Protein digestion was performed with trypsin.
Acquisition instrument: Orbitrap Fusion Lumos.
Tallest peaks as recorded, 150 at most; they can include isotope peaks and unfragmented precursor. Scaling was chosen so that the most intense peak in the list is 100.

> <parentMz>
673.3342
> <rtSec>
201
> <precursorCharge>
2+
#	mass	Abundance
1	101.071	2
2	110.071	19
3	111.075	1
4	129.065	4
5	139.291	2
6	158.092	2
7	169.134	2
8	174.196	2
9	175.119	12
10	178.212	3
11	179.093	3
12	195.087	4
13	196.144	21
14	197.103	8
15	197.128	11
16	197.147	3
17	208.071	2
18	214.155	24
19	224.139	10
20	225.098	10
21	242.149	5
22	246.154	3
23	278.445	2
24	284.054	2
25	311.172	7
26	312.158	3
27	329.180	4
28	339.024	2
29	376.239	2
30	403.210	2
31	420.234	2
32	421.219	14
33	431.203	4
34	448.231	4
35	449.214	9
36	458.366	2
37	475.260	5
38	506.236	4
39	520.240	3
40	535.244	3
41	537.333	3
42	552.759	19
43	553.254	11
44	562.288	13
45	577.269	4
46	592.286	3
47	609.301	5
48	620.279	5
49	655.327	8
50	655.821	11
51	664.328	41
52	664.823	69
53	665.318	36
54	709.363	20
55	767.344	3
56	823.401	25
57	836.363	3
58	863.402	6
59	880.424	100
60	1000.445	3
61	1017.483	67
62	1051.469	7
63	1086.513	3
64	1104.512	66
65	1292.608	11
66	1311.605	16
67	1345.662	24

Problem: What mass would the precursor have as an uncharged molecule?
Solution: That works out to 1344.654 Da: (m/z − 1.00728) × 2.

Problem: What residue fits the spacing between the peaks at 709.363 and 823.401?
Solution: That is a gap of 114.038, so it matches asparagine (N) (residue mass 114.043).

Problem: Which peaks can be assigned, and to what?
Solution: 175.12 = y1 +R | 246.15 = y2 +A | 475.26 = y4 +TQ | 562.29 = y5 +S | 709.36 = y6 +F | 823.40 = y7 +N | 880.42 = y8 +G | 1017.48 = y9 +H | 1104.51 = y10 +S | 552.76 = y10²⁺ | 609.30 = y11²⁺ +I | 242.15 = b2 +QI | 329.18 = b3 +S | 158.09 = y1-NH3 | 863.40 = y8-NH3 | 1000.45 = y9-NH3 | 1086.51 = y10-H2O | 224.14 = b2-H2O | 311.17 = b3-H2O | 312.16 = b3-NH3 | 448.23 = b4-H2O | 449.21 = b4-NH3 | 506.24 = b5-NH3 | 620.28 = b6-NH3 | 767.34 = b7-NH3 | 577.27 = b11-H2O²⁺ | 101.07 = a1 | 214.16 = a2 | 664.33 = precursor-H2O²⁺ | 664.82 = precursor-NH3²⁺ | 1345.66 = precursor | 195.09 = int(HG) | 197.10 = int(SH-CO) | 225.10 = int(SH) | 110.07 = immonium H | 111.08 = immonium H isotope

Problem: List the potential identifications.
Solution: QISHGNFSTQAR (prob. 99%)

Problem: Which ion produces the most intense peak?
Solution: m/z 880.424 is labelled y8, which refers to the last 8 residues (GNFSTQAR), charge 1+.

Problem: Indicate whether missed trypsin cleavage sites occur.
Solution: Zero missed sites.

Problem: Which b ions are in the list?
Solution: b2 and b3.

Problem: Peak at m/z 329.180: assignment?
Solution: Identity of m/z 329.180: b3 - the first 3 residues (QIS), charge 1+.